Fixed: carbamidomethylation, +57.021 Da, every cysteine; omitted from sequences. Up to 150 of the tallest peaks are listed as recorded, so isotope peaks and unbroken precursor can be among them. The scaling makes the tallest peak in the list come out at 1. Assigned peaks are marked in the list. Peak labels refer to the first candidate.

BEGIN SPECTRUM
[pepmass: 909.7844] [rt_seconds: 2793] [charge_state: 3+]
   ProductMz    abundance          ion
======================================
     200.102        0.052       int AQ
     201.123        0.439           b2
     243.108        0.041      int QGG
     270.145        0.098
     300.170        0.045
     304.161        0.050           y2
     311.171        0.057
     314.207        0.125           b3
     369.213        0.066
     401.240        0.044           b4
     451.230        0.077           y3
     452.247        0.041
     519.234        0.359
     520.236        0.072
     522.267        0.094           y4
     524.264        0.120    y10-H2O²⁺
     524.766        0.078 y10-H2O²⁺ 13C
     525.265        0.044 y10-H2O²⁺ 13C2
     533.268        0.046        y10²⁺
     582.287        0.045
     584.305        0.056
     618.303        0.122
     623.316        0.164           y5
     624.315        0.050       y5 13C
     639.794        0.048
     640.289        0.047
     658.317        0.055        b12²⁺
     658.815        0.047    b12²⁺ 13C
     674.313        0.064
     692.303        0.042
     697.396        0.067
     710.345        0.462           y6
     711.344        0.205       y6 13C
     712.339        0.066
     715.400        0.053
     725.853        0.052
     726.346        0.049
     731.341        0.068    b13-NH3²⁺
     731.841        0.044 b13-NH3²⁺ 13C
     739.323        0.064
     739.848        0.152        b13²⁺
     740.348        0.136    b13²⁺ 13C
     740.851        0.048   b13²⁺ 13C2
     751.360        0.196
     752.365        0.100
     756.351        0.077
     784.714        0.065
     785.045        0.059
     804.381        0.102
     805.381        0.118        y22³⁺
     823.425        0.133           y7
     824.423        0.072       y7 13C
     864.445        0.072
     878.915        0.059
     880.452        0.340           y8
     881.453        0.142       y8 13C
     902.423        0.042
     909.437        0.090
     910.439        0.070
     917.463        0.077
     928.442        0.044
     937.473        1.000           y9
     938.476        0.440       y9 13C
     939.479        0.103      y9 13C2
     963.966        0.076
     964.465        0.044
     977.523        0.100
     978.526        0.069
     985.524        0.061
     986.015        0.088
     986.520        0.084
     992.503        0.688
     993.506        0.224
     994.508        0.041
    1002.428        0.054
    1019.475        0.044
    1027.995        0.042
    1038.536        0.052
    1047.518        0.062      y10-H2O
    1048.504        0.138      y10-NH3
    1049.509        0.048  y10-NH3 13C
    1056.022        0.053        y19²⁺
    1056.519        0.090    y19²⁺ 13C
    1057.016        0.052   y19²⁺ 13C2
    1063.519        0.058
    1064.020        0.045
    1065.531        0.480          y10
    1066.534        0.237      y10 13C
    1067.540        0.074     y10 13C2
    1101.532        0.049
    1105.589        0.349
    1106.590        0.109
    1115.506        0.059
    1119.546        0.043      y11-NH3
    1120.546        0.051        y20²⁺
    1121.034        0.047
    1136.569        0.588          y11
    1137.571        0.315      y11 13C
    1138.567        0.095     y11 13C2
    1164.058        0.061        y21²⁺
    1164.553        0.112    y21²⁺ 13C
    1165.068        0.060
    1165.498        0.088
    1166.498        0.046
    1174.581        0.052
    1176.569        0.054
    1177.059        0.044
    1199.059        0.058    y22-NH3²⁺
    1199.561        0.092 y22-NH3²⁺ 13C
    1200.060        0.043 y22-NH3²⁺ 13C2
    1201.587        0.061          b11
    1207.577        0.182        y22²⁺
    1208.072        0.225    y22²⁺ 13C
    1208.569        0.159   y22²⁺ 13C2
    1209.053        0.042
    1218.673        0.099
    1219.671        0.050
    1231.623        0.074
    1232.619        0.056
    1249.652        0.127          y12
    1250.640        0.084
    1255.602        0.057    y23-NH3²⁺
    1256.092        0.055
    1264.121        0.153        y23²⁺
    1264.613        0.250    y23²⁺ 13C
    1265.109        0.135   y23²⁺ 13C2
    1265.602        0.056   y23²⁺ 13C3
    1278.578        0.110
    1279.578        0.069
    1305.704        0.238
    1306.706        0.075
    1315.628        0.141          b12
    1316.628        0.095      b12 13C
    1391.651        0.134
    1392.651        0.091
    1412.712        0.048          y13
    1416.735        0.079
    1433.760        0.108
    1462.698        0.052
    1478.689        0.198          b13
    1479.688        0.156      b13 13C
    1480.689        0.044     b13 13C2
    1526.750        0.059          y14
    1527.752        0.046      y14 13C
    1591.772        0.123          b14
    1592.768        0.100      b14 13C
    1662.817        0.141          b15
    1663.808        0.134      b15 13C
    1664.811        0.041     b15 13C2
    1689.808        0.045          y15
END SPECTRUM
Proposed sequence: SILSSEGLNHYNYLAQGGLSTAFER, probability 99%
Modifications: none
Elemental formula: C120H183N33O40
Monoisotopic mass: 2726.3300 Da
Matched intensity: 61%
Cleavages seen: 19 of 24
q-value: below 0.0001
Taxon: Nezara viridula
Observed mass: 2726.331 Da
Looks chimeric with: ISSVQSIIPALEYANSK/2 at m/z 910.50, with 582.287 y5; 715.400 b7; 992.503 y9; 1105.589 y10; 1218.673 y11; 1305.704 y12; 1433.760 y13

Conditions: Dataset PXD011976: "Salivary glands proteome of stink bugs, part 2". Sample organism: Nezara viridula. Conditions of this sample: material: salivary glands; sex and stage: mature female; extract: soluble protein extract, trypsin digest. Proteins were subjected to digestion with trypsin. Spectra were acquired on Q Exactive Plus.